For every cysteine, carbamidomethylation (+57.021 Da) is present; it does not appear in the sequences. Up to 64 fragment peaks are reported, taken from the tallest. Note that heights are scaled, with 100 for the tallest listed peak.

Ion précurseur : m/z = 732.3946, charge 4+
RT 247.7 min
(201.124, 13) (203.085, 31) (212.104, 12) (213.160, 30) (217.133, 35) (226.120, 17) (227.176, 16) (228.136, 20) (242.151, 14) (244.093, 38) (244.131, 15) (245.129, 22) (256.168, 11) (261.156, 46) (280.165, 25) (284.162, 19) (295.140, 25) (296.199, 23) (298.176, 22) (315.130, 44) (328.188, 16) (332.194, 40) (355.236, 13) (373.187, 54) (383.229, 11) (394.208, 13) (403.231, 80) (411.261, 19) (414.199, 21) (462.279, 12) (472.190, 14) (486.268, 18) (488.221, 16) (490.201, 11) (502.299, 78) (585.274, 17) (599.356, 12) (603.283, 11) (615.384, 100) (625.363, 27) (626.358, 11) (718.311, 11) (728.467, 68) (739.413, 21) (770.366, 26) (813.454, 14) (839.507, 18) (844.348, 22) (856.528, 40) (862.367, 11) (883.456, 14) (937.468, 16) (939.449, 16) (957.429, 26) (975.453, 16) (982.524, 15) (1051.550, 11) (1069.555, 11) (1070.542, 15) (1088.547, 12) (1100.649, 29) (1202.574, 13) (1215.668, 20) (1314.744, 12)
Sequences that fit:
- AMEGTIDGSLINPTVIVDPFQILVAANK: 0.99
Monoisotopic mass: 2925.5521 Da
Error: -1.0 ppm
Matched intensity: 70%
Species: Homo sapiens
Precursor neutral mass: 2925.549 Da
Identified fragments:
  201.124 internal SL
  203.085 b2
  212.104 internal NP
  213.160 internal VI
  217.133 internal PF-CO
  227.176 internal LI
  228.136 internal IN
  242.151 internal QI
  244.131 y2-NH3
  245.129 internal PF
  261.156 y2
  280.165 internal PTV-H2O
  298.176 internal PTV
  328.188 internal IVD
  332.194 y3
  355.236 internal QIL
  373.187 internal PFQ
  403.231 y4
  411.261 internal PTVI
  472.190 b5-H2O
  486.268 internal PFQI
  490.201 b5
  502.299 y5
  585.274 b6-H2O
  599.356 internal PFQIL
  603.283 b6
  615.384 y6
  718.311 b7
  728.467 y7
  839.507 y8-NH3
  844.348 b9-H2O
  856.528 y8
  862.367 b9
  957.429 b10-H2O
  975.453 b10
  1100.649 y10
  1202.574 b12
  1215.668 y11
  1314.744 y12

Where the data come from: The sample analysed here came from Homo sapiens. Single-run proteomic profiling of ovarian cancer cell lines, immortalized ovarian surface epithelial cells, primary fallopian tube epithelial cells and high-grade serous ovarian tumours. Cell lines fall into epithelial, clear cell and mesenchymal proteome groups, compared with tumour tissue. Recorded for this sample: material: cell line; strain: OVCAR5. Proteolytic enzyme: trypsin. Dissociation method: HCD.